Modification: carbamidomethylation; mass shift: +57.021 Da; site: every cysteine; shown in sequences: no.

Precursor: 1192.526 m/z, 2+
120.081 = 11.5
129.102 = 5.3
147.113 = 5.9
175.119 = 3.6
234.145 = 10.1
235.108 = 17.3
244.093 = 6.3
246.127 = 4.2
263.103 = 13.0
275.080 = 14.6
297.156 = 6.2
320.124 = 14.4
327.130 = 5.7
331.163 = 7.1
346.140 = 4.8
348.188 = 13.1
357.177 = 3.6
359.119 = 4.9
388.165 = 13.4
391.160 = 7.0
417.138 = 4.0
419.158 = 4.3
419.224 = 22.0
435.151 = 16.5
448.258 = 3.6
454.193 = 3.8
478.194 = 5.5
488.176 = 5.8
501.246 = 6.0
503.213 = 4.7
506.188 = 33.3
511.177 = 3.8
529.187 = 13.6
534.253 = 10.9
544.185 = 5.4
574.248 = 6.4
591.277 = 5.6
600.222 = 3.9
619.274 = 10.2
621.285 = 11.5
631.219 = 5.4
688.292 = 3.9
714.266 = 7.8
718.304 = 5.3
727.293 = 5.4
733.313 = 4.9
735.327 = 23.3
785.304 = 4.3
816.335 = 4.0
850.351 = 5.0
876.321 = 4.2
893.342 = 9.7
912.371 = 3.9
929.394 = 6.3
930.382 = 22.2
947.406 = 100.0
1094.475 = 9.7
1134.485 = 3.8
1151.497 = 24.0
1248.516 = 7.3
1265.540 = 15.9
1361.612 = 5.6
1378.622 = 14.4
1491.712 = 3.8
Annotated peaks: imm(F) at 120.081, y1-H2O at 129.102, y1 at 147.113, y2 at 234.145, a2 at 235.108, int GDA at 244.093, b2 at 263.103, int NC at 275.080, b3 at 320.124, int PDN at 327.130, y3-NH3 at 331.163, y3 at 348.188, int GDAI at 357.177, int INC at 388.165, int FGDA at 391.160, b4-H2O at 417.138, y4 at 419.224, b4 at 435.151, a5 at 478.194, b5-H2O at 488.176, int INCI at 501.246, b5 at 506.188, int PDNSD at 529.187, y5 at 534.253, a6 at 591.277, int PDNSDA at 600.222, b6 at 619.274, y6 at 621.285, y7-NH3 at 718.304, b7 at 733.313, y7 at 735.327, y8 at 850.351, b8-NH3 at 876.321, b8 at 893.342, y9-H2O at 929.394, y9-NH3 at 930.382, y9 at 947.406, y10 at 1094.475, y11 at 1151.497, y12-NH3 at 1248.516, y12 at 1265.540, y13 at 1378.622, y14 at 1491.712
Proposed peptides:
1. DFGDAINCILNGFPDNSDANSK (99%)
Modifications: only the fixed ones
Explained intensity: 85%
Backbone bonds with an ion: 20 of 21
Species: Spodoptera frugiperda

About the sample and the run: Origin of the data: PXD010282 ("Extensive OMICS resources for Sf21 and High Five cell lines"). Organisms in this study: Spodoptera frugiperda and Trichoplusia ni. Experimental condition: strain: Sf21; material: cells; extract: tryptic peptides, high pH reversed-phase prefractionated; method: MaxQuant Andromeda peak list, HCD FTMS. Protease: trypsin. Note that fragments of known charge are reported as if singly charged.